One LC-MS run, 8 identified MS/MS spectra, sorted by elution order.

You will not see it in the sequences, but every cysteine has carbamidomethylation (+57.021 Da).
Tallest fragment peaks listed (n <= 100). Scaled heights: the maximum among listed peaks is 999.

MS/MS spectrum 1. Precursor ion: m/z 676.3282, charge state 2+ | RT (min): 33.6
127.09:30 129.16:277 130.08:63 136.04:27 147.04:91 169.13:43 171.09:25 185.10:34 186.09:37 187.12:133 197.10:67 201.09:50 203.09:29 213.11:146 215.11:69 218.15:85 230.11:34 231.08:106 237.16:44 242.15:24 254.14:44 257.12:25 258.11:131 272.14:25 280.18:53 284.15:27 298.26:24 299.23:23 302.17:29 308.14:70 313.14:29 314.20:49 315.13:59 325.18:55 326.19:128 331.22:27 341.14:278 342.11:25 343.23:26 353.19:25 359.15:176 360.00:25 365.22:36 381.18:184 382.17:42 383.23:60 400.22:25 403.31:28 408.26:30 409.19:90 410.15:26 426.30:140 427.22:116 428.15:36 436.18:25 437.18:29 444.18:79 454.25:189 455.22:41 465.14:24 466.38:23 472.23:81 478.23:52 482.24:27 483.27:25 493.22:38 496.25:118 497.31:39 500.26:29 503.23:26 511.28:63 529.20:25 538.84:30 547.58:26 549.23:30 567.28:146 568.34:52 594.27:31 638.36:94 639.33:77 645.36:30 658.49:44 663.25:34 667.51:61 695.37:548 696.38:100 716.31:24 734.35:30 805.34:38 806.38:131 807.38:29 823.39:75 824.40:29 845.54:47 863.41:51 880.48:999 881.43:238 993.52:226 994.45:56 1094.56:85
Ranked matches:
- GAETLGQGAADYAK, firm, 99%
PTMs: none | Precursor mass error: +0.2 ppm | Bonds covered: 12 of 13 | Observed mass: 1350.642 Da
Peaks accounted for:
y9: 880.48
y7: 695.37
b4-H2O: 341.14
b2: 129.16
y9+i: 881.43
y10: 993.52
b5-H2O: 454.25
y3: 381.18
b4: 359.15
y5: 567.28
y8-NH3: 806.38
b3: 258.11
y4: 496.25
y6: 638.36
y1: 147.04
y2: 218.15
y11: 1094.56
b5: 472.23
a5: 444.18
y8: 823.39
b6-H2O: 511.28
y10+i: 994.45
y5+i: 568.34
y4-H2O: 478.23
y9-NH3: 863.41
y2-NH3: 201.09
y3+i: 382.17
b5-H2O+i: 455.22
a3: 230.11
y5-H2O: 549.23
y8-NH3+i: 807.38
y8+i: 824.40
immonium Y: 136.04
a4: 331.22
b4+i: 360.00
b6: 529.20

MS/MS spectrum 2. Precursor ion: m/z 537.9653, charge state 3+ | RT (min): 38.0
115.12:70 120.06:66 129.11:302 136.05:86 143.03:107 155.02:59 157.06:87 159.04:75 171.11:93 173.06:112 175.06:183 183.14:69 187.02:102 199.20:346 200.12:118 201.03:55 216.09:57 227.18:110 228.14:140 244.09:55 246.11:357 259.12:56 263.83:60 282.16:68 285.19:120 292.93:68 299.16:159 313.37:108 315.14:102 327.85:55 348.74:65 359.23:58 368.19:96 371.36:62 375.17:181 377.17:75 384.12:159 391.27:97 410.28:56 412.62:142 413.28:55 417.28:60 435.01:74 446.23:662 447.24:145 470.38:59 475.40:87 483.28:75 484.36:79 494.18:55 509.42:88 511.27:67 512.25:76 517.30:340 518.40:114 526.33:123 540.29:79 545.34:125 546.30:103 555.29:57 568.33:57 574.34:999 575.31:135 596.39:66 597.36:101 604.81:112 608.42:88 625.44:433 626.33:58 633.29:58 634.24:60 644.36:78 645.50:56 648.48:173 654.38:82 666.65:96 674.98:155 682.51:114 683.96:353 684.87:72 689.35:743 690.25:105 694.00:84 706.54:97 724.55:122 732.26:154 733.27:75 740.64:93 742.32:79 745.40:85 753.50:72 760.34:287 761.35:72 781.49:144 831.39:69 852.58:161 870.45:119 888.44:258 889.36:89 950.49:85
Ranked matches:
- IKGVQVVGAADGAAEAR, firm, 99%
PTMs: none | Precursor mass error: +0.0 ppm | Bonds covered: 13 of 16 | Observed mass: 1610.874 Da
Peaks accounted for:
y6: 574.34
y7: 689.35
y4: 446.23
b6: 625.44
y2: 246.11
b15^2: 683.96
y5: 517.30
y8: 760.34
y10: 888.44
y1: 175.06
y3: 375.17
b9: 852.58
b3: 299.16
b15-H2O^2: 674.98
y4+i: 447.24
b8: 781.49
y2-H2O: 228.14
y6+i: 575.31
b5: 526.33
b7: 724.55
y5+i: 518.40
b6^2: 313.37
y7+i: 690.25
a6: 597.36
b8^2: 391.27
y10+i: 889.36
y1-H2O: 157.06
y8-H2O: 742.32
y8+i: 761.35
y9: 831.39
b3-NH3: 282.16
b6+i: 626.33
y5^2: 259.12

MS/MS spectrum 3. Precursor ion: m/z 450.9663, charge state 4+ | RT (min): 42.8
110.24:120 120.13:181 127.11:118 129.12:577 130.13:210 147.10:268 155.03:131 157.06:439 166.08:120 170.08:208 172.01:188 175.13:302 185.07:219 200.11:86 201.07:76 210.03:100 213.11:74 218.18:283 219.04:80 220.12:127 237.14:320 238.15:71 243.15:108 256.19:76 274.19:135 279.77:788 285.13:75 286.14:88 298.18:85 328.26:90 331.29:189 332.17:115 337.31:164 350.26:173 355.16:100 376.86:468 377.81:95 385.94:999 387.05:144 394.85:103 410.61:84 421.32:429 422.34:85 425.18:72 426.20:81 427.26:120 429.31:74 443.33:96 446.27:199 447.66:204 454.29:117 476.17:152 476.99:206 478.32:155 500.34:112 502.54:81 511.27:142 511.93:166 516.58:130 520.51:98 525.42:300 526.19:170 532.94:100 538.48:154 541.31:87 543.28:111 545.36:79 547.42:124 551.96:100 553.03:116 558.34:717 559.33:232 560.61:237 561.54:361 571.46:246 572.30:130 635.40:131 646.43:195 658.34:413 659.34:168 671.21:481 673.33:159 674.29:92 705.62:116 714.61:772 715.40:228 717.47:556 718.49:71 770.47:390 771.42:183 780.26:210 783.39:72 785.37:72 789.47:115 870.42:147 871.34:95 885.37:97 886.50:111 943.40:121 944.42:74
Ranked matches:
- AGNMSALRDDPDHFVR, firm, 99%
PTMs: none | Precursor mass error: -0.7 ppm | Bonds covered: 12 of 15 | Observed mass: 1799.836 Da
Peaks accounted for:
y6^2: 385.94
y4^2: 279.77
y12^2: 714.61
y4: 558.34
b2: 129.12
y11^2: 671.21
y1-H2O: 157.06
y3: 421.32
y6: 770.47
y1: 175.13
y4+i: 559.33
y6+i: 771.42
immonium F: 120.13
y5: 673.33
y2: 274.19
y10^2: 635.40
immonium H: 110.24
b3: 243.15
y7: 885.37
y5+i: 674.29
y4-NH3: 541.31
y3+i: 422.34
y2-H2O: 256.19
b8-H2O: 783.39

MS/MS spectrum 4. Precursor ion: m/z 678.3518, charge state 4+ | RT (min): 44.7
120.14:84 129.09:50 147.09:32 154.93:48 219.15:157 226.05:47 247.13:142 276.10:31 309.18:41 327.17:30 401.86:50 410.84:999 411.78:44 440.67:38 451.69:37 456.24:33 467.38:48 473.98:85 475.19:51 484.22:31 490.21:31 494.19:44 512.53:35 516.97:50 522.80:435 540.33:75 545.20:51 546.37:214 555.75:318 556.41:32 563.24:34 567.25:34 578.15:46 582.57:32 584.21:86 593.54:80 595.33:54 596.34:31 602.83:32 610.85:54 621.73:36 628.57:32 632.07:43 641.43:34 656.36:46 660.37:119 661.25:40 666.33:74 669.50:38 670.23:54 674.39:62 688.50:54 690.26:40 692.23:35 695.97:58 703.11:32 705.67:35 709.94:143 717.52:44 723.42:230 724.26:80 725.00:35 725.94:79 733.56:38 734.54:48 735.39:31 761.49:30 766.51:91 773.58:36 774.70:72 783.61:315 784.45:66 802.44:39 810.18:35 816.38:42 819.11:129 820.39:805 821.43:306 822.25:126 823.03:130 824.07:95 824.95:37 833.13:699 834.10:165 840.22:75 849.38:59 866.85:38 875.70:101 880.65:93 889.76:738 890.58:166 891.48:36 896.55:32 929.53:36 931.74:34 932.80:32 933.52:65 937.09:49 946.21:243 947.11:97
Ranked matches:
- VFVGHHGDKGAHHADVILPGATFAEK, firm, 99%
PTMs: none | Precursor mass error: +0.2 ppm | Bonds covered: 12 of 25 | Observed mass: 2709.378 Da
Peaks accounted for:
y8^2: 410.84
y8: 820.39
b17^2: 889.76
b16^2: 833.13
b15^3: 522.80
b16^3: 555.75
b15^2: 783.61
y8+i: 821.43
b18^2: 946.21
y7: 723.42
a2: 219.15
b2: 247.13
b17-H2O^2: 880.65
immonium F: 120.14
b17^3: 593.54
y7+i: 724.26
b5: 540.33
y9: 933.52
b8: 849.38
y5: 595.33
y4: 494.19
y1: 147.09
y2: 276.10

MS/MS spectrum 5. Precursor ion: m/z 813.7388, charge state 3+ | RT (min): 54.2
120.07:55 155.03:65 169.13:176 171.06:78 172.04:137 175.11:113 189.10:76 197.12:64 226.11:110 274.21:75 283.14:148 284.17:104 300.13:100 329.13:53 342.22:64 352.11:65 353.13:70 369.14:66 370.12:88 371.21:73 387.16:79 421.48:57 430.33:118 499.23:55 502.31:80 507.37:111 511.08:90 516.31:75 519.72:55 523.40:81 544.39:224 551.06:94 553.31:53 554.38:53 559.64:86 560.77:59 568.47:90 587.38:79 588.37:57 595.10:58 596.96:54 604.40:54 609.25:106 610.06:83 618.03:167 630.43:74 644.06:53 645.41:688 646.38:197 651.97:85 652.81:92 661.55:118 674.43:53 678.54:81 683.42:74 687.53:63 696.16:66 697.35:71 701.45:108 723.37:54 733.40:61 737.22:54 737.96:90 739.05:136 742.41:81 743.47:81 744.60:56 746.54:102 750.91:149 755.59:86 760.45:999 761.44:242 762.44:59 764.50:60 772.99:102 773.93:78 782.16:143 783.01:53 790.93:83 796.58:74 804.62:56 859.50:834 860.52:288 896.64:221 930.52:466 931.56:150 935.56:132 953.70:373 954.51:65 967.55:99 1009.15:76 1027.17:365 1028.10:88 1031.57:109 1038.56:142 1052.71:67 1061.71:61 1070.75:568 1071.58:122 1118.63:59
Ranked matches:
- GNQSFNYRAPVSSTAVDTNGVVR, firm, 99%
PTMs: none | Precursor mass error: +0.3 ppm | Bonds covered: 19 of 22 | Observed mass: 2438.195 Da
Peaks accounted for:
y7: 760.45
y8: 859.50
y6: 645.41
y20^2: 1070.75
y9: 930.52
y18^2: 953.70
y19^2: 1027.17
y8+i: 860.52
y7+i: 761.44
y5: 544.39
y17^2: 896.64
y6+i: 646.38
b11^2: 618.03
y9+i: 931.56
b3-NH3: 283.14
b15-H2O^2: 782.16
b9: 1038.56
b2: 172.04
b12^2: 661.55
y4: 430.33
y1: 175.11
y10: 1031.57
y14^2: 701.45
b14-H2O^2: 746.54
b3: 300.13
b8: 967.55
b10^2: 568.47
b14^2: 755.59
b15^2: 790.93
y7-H2O: 742.41
b4: 387.16
y2: 274.21
y11: 1118.63
immonium F: 120.07

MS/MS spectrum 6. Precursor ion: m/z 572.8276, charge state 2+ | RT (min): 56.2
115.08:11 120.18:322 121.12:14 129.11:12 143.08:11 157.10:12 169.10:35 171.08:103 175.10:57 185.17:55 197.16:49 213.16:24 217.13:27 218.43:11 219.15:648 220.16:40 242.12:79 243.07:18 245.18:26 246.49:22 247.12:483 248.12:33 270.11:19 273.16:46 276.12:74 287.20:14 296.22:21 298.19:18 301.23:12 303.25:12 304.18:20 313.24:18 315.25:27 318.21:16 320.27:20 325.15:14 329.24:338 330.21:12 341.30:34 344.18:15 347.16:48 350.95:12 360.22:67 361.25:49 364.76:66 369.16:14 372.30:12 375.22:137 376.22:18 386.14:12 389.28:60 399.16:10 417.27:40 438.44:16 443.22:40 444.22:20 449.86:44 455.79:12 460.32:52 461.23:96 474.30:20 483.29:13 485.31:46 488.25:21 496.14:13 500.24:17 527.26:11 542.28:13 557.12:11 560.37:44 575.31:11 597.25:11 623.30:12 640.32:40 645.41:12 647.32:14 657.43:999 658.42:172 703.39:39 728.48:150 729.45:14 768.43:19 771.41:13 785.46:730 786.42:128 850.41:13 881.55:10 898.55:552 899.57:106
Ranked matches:
- FVIGAPVTGQR, firm, 99%
PTMs: none | Precursor mass error: +0.5 ppm | Bonds covered: 7 of 10 | Observed mass: 1143.641 Da
Peaks accounted for:
y6: 657.43
y8: 785.46
a2: 219.15
y9: 898.55
b2: 247.12
y6^2: 329.24
y6+i: 658.42
y7: 728.48
y8+i: 786.42
y9+i: 899.57
y4: 461.23
y7^2: 364.76
a4: 389.28
y1: 175.10
a5: 460.32
y5: 560.37
y9^2: 449.86
b4: 417.27
y4-H2O: 443.22
y6-NH3: 640.32
b5: 488.25
y7+i: 729.45

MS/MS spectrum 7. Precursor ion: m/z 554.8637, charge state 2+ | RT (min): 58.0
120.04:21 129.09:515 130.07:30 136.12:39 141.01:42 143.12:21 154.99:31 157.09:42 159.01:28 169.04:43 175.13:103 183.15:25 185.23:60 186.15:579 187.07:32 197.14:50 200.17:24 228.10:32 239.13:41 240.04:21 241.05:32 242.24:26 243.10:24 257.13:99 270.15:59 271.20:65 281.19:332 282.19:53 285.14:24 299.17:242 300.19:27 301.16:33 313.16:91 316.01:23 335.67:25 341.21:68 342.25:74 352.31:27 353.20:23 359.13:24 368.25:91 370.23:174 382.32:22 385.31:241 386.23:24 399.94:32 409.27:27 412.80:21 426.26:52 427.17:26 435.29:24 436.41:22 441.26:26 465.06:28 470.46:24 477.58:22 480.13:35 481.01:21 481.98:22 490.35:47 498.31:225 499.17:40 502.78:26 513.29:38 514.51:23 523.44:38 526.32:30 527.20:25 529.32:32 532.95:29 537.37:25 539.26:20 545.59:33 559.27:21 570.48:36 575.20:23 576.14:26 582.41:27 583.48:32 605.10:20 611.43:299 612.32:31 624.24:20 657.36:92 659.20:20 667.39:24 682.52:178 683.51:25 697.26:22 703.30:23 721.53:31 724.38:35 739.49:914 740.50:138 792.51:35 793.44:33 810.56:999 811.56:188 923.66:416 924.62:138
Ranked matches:
- GKIAGALIPLR, firm, 99%
PTMs: none | Precursor mass error: +0.0 ppm | Bonds covered: 6 of 10 | Observed mass: 1107.713 Da
Peaks accounted for:
y8: 810.56
y7: 739.49
b2: 186.15
y9: 923.66
b3-H2O: 281.19
y5 or b7: 611.43
b3: 299.17
y3: 385.31
y4 or b6: 498.31
y8+i: 811.56
y6: 682.52
b4: 370.23
y7+i: 740.50
y9+i: 924.62
y1: 175.13
y3-NH3: 368.25
b2-NH3: 169.04
y1-H2O: 157.09
b5-H2O: 409.27
b4-H2O: 352.31
y6+i: 683.51
y3+i: 386.23

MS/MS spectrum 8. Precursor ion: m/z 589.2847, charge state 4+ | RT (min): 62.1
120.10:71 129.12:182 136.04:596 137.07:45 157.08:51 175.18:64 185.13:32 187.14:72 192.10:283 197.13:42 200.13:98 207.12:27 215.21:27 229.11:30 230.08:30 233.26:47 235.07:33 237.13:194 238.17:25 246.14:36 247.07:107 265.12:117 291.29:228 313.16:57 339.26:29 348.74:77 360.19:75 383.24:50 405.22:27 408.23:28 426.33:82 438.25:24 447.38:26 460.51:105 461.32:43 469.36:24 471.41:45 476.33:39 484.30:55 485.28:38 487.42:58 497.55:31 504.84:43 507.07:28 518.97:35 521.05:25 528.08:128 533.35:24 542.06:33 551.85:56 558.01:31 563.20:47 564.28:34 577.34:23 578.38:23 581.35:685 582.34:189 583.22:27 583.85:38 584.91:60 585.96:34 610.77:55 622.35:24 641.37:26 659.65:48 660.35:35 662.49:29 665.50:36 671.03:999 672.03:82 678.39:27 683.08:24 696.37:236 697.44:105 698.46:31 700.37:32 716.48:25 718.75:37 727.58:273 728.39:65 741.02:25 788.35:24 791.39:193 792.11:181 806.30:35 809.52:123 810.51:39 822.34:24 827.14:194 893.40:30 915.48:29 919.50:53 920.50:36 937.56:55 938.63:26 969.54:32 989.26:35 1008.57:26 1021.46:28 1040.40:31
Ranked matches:
- YTLFGDRGDGTYAQIDPTHAR, firm, 99%
PTMs: none | Precursor mass error: +0.4 ppm | Bonds covered: 11 of 20 | Observed mass: 2353.110 Da
Peaks accounted for:
y5: 581.35
immonium Y: 136.04
y3^2: 192.10
b20^3: 727.58
y6: 696.37
y5^2: 291.29
a2: 237.13
y7-H2O: 791.39
y7: 809.52
b2: 265.12
b2-H2O: 247.07
b3-H2O: 360.19
immonium F: 120.10
y1: 175.18
y8: 937.56
y4: 484.30
y8-H2O: 919.50
y3: 383.24
y7+i: 810.51
y2: 246.14
y17^2: 915.48
y6-H2O: 678.39
y9: 1008.57
y8+i: 938.63

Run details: The study's record names Rhizobium sp. Leaf68 and Sphingomonas sp. Leaf257. Cleaved with trypsin. Instrument = Orbitrap Fusion; fragmentation = HCD. MS2 resolution: low (0.5 m/z tolerance).